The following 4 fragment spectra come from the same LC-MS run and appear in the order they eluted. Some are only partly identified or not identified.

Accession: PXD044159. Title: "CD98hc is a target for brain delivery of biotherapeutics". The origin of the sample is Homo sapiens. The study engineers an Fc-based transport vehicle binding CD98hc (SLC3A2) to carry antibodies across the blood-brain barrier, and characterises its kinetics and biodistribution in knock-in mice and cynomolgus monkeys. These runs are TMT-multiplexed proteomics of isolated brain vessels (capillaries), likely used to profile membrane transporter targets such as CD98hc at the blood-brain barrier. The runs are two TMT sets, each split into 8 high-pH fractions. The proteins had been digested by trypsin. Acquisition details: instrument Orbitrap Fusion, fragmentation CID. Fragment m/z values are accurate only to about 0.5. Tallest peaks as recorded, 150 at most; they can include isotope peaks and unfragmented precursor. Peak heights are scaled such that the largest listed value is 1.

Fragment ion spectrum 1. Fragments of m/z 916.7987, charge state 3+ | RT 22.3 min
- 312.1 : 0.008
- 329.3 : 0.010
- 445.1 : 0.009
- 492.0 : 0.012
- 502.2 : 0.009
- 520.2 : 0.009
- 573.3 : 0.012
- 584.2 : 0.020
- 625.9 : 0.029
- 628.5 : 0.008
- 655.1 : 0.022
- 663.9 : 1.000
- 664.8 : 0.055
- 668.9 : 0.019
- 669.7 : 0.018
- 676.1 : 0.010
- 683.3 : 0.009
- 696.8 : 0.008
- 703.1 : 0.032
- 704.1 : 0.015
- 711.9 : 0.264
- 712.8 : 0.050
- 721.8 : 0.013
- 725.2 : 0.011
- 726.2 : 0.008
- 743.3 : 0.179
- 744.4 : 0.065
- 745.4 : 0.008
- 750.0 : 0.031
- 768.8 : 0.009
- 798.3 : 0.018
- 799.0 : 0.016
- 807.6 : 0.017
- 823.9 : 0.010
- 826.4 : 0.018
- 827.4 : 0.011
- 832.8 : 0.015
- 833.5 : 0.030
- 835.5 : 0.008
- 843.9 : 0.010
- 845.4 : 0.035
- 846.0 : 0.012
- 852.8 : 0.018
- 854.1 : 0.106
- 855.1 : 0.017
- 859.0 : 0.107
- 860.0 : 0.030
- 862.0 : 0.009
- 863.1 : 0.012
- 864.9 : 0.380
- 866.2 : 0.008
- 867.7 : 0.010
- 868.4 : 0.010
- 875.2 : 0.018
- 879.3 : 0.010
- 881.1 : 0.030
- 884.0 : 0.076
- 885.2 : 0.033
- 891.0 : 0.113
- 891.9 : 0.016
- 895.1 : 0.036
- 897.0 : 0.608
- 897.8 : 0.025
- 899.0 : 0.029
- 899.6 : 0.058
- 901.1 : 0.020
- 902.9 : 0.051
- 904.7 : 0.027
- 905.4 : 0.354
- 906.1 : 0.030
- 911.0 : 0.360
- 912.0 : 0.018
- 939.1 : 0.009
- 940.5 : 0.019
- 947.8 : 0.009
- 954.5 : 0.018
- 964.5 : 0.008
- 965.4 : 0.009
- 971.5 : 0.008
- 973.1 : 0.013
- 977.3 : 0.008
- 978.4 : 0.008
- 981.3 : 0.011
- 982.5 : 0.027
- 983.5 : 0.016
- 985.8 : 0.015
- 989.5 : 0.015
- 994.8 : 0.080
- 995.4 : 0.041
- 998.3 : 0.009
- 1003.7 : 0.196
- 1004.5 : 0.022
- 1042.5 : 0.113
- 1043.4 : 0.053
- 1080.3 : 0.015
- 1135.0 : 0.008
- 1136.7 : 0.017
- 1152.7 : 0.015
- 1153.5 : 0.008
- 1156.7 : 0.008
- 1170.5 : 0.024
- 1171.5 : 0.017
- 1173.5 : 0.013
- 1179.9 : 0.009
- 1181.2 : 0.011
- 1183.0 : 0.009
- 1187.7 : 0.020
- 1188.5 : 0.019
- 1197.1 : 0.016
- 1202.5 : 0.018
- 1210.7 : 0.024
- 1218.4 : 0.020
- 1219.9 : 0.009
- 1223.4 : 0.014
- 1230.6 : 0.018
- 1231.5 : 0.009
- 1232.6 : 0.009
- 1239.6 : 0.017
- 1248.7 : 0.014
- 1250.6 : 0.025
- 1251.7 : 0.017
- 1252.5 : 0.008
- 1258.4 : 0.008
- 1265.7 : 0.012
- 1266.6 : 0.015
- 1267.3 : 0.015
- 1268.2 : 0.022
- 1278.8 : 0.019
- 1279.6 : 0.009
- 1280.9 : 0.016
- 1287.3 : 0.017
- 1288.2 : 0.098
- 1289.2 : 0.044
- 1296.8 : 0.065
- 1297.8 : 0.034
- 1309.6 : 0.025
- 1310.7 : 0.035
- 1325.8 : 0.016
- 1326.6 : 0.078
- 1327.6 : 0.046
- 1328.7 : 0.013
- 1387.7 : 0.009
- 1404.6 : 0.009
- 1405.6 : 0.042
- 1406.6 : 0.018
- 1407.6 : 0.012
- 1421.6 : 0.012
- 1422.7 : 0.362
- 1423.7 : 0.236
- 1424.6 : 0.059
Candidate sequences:
1. [+229.1629]-GASGPAGVRGPNGDAGRP[+15.9949]GEP[+15.9949]GLMGPR, 55%
2. [+229.1629]-GASGPAGVRGPNGDAGRP[+15.9949]GEPGLM[+15.9949]GPR, 10%
3. [+229.1629]-GASGPAGVRGPNGDAGRP[+15.9949]GEPGLMGP[+15.9949]R, 5%
Positional isomers that this scan does not fully resolve.
Neutral mass: 2747.374 Da
Matched peaks for the leading candidate: b12++ at 625.9; y13++ at 663.9; b14++ at 711.9; y7 at 743.3; y7 isotope at 744.4; b17++ at 854.1; b26+++ at 859.0; y18++ at 884.0; b9 at 982.5; b9 isotope at 983.5; b20-H2O++ at 994.8; b20++ at 1003.7; y10 at 1042.5; y10 isotope at 1043.4; b24++ at 1210.7; b12 at 1250.6; b12 isotope at 1251.7; y13-NH3 at 1309.6; y13 at 1326.6; y13 isotope at 1327.6; b14 at 1422.7; b14 isotope at 1423.7

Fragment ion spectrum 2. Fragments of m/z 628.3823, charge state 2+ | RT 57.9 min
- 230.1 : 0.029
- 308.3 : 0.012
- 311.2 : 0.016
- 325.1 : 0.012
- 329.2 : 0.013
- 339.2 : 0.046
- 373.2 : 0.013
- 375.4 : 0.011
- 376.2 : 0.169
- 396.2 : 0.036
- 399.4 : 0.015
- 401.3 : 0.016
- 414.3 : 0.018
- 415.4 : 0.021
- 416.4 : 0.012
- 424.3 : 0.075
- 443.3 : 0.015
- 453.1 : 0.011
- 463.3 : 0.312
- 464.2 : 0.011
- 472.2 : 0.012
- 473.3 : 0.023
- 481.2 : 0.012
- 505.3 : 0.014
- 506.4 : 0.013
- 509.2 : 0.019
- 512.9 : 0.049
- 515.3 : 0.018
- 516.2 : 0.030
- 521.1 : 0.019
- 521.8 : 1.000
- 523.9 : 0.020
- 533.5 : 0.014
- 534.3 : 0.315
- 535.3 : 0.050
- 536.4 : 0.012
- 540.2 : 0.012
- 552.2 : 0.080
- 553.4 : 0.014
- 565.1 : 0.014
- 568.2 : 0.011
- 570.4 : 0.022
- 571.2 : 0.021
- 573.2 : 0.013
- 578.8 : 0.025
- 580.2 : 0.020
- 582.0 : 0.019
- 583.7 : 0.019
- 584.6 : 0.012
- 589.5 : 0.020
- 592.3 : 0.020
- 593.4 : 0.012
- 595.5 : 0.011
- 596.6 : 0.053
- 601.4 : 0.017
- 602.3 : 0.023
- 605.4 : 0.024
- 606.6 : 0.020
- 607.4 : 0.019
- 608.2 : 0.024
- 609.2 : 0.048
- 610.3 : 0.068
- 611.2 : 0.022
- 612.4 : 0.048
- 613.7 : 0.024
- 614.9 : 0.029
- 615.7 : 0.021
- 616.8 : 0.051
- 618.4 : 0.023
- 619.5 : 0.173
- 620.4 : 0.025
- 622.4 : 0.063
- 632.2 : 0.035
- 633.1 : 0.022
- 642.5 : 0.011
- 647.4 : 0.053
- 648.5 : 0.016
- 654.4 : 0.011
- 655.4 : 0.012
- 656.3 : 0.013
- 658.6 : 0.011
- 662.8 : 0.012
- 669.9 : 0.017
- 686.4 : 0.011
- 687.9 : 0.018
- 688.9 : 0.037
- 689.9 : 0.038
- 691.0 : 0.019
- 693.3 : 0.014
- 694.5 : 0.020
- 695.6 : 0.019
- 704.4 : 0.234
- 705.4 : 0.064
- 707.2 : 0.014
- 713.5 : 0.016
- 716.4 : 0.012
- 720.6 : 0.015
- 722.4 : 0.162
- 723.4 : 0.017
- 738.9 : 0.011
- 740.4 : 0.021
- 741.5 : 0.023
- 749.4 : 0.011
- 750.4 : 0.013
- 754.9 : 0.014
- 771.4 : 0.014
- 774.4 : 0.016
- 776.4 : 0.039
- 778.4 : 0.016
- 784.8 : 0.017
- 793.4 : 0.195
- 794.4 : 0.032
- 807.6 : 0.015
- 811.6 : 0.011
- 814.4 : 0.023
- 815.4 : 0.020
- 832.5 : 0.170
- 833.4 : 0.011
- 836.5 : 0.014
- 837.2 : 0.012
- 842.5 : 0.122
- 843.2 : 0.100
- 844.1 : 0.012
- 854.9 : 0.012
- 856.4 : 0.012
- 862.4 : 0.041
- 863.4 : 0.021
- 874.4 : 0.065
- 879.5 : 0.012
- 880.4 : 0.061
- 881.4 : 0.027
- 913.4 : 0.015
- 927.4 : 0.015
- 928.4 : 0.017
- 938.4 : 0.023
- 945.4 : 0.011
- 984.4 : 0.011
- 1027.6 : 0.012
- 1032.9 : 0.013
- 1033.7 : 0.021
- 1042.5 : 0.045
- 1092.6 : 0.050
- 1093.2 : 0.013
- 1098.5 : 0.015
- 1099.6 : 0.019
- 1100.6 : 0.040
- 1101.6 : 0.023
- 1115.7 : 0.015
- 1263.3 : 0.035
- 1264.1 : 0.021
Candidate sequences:
1. VNPIQGLASK[+229.1629], 99%
Explained intensity: 56%
Source protein: Cytochrome c oxidase subunit 4 isoform 1, mitochondrial (COX4I1, P13073)
Neutral mass: 1254.750 Da
Stretches of unproven order: none
Matched peaks: y1 at 376.2; a4 at 396.2; b4 at 424.3; y2 at 463.3; y2 isotope at 464.2; y7++ at 473.3; y8++ at 521.8; y3 at 534.3; b5 at 552.2; b5 isotope at 553.4; y9++ at 578.8; b6 at 609.2; p-H2O++ at 619.5; y4 at 647.4; y4 isotope at 648.5; y5 at 704.4; b7 at 722.4; b7 isotope at 723.4; b8-NH3 at 776.4; b8 at 793.4; b8 isotope at 794.4; y6-H2O at 814.4; y6 at 832.5; y6 isotope at 833.4; b9-H2O at 862.4; b9 at 880.4; b9 isotope at 881.4; y8 at 1042.5

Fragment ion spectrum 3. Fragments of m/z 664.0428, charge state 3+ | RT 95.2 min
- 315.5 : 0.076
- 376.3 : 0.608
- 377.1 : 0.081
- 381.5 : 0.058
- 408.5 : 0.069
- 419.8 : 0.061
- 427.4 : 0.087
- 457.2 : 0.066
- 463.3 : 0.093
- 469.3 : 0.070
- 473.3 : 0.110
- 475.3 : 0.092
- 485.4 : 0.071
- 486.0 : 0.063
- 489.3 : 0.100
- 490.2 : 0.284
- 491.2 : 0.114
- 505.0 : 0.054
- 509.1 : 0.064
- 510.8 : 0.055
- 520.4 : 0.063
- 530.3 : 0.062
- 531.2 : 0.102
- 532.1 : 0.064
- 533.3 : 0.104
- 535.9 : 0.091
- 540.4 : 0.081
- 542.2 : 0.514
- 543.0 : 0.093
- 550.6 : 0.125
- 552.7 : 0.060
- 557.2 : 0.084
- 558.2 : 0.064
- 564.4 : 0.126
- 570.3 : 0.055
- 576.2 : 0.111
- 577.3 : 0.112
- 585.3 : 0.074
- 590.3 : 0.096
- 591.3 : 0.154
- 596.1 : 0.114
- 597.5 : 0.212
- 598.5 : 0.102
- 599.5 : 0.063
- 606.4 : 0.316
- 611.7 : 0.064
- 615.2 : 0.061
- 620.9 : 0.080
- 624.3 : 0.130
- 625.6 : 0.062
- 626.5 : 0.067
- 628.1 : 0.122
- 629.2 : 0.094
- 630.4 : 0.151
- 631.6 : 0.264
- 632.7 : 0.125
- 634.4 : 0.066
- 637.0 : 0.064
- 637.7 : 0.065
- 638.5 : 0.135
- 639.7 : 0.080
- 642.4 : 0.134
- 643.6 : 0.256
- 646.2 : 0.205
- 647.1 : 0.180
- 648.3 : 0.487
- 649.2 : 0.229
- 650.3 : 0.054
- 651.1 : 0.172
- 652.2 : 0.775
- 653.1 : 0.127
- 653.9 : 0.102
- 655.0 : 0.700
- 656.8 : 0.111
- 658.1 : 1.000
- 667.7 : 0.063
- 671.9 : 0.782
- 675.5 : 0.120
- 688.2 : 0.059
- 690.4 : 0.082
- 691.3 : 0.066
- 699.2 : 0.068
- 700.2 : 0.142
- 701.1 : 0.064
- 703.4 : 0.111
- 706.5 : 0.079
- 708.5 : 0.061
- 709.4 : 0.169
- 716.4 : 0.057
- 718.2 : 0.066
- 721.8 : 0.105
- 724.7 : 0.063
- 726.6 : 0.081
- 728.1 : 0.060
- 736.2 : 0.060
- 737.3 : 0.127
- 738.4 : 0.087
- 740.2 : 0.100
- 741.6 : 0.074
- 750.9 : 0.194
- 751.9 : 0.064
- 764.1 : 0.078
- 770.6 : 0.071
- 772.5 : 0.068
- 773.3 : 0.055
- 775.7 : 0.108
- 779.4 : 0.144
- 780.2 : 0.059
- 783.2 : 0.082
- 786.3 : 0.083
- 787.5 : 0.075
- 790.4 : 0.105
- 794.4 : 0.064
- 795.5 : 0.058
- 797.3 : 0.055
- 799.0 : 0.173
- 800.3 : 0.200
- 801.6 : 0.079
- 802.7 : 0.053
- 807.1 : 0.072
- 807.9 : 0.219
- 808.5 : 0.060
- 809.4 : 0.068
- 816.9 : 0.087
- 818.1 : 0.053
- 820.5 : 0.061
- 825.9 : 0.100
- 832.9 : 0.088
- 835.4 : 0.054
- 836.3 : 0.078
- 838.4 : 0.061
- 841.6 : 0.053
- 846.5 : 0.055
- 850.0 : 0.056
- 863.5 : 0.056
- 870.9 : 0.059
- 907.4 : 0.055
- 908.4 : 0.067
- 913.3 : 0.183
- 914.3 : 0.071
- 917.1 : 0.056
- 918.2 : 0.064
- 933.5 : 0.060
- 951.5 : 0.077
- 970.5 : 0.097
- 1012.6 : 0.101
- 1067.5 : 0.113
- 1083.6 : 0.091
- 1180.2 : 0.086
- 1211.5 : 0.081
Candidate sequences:
1. [+229.1629]-EGR[+0.9840]NIIGLQMGTNK[+229.1629], 65%
2. [+229.1629]-EGRN[+0.9840]IIGLQMGTNK[+229.1629], 25%
Positional isomers that this scan does not fully resolve.
Source protein: Calponin-1 (CNN1, P51911)
Neutral mass: 1989.107 Da
Matched peaks for the leading candidate: y1 at 376.3; y1 isotope at 377.1; y2 at 490.2; y2 isotope at 491.2; b8++ at 542.2; y3 at 591.3; y9++ at 596.1; b9++ at 606.4; y4 at 648.3; y4 isotope at 649.2; y10++ at 652.2; p-H2O+++ at 658.1; b10++ at 671.9; b11++ or y11-H2O++ at 700.2; y11++ at 709.4; b12++ at 750.9; y5 at 779.4; y5 isotope at 780.2; b5 at 800.3; y6 at 907.4; b6 at 913.3; b6 isotope at 914.3; b7 at 970.5; b8 at 1083.6; b9 at 1211.5

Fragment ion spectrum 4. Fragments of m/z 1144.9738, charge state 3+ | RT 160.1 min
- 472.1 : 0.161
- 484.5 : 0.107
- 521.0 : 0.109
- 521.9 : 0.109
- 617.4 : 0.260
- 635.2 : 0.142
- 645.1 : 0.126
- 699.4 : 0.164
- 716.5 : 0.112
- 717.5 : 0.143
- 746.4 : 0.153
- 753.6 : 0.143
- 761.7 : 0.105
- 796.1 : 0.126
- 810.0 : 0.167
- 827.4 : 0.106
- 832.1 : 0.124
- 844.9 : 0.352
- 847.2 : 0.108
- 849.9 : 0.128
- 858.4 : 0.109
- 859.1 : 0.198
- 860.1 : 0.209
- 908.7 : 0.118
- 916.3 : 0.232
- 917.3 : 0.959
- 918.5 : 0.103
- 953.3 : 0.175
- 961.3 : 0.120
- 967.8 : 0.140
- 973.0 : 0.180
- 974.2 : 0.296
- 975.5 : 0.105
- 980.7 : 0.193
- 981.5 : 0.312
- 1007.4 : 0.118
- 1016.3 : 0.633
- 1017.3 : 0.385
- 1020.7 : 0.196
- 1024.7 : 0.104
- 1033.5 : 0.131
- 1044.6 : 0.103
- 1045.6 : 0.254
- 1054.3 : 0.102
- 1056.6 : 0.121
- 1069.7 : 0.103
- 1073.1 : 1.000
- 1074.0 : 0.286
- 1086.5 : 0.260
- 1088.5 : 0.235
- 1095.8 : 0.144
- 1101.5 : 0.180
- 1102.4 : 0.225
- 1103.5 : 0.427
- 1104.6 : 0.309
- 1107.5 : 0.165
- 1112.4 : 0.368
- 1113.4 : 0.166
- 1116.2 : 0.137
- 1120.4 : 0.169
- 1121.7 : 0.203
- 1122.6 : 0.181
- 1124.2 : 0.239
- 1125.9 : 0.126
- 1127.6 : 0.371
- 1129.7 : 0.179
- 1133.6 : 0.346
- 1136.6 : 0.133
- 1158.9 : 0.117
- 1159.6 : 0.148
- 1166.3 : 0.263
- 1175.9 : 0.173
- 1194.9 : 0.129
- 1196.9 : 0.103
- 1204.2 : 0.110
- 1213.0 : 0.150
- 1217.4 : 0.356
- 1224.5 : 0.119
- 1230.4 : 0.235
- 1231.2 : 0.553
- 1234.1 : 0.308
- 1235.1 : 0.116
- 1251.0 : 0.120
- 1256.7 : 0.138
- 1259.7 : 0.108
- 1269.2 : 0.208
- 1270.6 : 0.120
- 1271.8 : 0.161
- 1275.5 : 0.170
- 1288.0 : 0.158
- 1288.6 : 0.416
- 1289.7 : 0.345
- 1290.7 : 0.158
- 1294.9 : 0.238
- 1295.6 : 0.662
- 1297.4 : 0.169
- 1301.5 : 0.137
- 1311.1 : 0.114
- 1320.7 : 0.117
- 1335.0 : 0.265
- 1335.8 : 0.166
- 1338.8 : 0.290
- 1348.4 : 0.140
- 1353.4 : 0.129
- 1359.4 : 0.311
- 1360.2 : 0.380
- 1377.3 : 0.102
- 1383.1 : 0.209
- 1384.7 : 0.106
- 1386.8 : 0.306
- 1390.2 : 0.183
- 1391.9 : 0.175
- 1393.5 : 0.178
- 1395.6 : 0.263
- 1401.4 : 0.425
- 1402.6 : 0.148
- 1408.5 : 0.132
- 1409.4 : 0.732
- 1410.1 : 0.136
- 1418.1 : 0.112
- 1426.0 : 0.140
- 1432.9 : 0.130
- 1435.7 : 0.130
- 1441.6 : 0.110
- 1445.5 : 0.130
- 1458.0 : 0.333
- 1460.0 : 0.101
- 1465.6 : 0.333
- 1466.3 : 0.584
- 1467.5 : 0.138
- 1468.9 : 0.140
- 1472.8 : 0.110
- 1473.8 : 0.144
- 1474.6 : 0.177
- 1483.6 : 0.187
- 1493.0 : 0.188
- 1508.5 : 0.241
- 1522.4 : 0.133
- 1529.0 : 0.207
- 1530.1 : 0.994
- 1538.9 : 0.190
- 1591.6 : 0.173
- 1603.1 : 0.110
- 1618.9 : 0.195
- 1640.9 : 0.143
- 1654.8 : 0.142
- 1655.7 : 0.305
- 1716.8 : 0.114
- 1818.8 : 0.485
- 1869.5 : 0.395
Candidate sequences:
1. [+229.1629]-YK[+229.1629]PVVLTDDQ[+0.9840]VDQALWEEQVLQK[+229.1629], 65%
2. [+229.1629]-YK[+229.1629]PVVLTDDQVDQALWEEQVLQK[+229.1629] at M+1, 15%
The extra dalton could be deamidation or an isotope peak.
Neutral mass: 3431.900 Da
Matched peaks for the leading candidate: y3 at 617.4; y4 at 716.5; b10++ at 810.0; y12++ at 858.4; b12++ at 917.3; b13++ at 981.5; b14++ at 1016.3; b5 at 1045.6; b15++ at 1073.1; y7 at 1102.4; b16++ at 1166.3; b7 at 1259.7; y8 at 1288.6; y8 isotope at 1289.7; b18++ at 1295.6; b19++ at 1359.4; y9 at 1401.4; y9 isotope at 1402.6; b21++ at 1465.6; y10 at 1472.8; b10 at 1618.9